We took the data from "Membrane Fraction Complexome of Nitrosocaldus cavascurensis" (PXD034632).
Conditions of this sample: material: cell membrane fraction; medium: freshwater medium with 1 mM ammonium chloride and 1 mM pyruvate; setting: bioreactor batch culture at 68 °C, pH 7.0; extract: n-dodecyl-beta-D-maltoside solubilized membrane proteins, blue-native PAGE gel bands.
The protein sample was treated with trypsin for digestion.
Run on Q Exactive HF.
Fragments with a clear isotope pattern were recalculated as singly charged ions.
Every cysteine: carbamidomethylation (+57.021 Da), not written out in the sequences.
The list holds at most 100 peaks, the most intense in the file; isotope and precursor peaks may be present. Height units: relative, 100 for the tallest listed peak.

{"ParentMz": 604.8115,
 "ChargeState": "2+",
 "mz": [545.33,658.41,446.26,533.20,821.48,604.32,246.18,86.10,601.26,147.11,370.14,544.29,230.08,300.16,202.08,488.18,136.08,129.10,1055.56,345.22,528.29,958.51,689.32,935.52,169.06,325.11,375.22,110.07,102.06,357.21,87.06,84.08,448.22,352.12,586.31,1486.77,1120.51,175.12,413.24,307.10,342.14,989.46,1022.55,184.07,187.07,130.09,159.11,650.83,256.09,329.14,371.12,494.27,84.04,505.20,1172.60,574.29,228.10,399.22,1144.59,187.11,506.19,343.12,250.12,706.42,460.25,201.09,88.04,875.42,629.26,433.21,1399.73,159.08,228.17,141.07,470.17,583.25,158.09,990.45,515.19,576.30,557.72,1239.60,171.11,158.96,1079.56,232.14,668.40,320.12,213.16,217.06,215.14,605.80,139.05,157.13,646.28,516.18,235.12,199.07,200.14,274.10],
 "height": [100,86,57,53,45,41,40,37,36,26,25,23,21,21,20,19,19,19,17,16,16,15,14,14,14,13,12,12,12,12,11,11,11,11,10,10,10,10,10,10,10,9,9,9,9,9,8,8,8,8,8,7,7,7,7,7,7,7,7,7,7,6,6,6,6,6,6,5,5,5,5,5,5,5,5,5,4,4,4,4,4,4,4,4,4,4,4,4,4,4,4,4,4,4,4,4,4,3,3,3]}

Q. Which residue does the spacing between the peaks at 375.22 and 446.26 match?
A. The separation is 71.04, consistent with alanine (A) at residue mass 71.04.

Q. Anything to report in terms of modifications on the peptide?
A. No reportable modification.

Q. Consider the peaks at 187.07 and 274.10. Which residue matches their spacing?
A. The residue mass of serine (S) is 87.03, which matches the gap of 87.03.

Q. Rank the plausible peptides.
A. EGSNYIVAEVK
Confidence: very high, 99%

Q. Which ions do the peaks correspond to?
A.
E-H2O immonium 84.04
K-NH3 immonium 84.08
L/I immonium 86.10
N immonium 87.06
a1 102.06
y1-H2O 129.10
y1-NH3 130.09
Y immonium 136.08
y1 147.11
a2 159.08
b2-H2O 169.06
internal VA 171.11
internal SN-H2O 184.07
b2 187.07
internal AE 201.09
internal SN 202.08
internal IV 213.16
y2-H2O 228.17
y2 246.18
b3-H2O 256.09
b3 274.10
internal VAE 300.16
y3-H2O 357.21
b4-H2O 370.14
b4-NH3 371.12
y3 375.22
internal VAEV 399.22
internal IVAE 413.24
y4 446.26
b5-H2O 533.20
y5 545.33
b6-H2O 646.28
y6 658.41
y7 821.48
y8 935.52
y9 1022.55
y10 1079.56

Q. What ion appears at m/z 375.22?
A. m/z 375.22 is identified as y3, representing the last 3 residues (EVK), charge 1+.

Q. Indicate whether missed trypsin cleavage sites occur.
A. Missed sites: 0.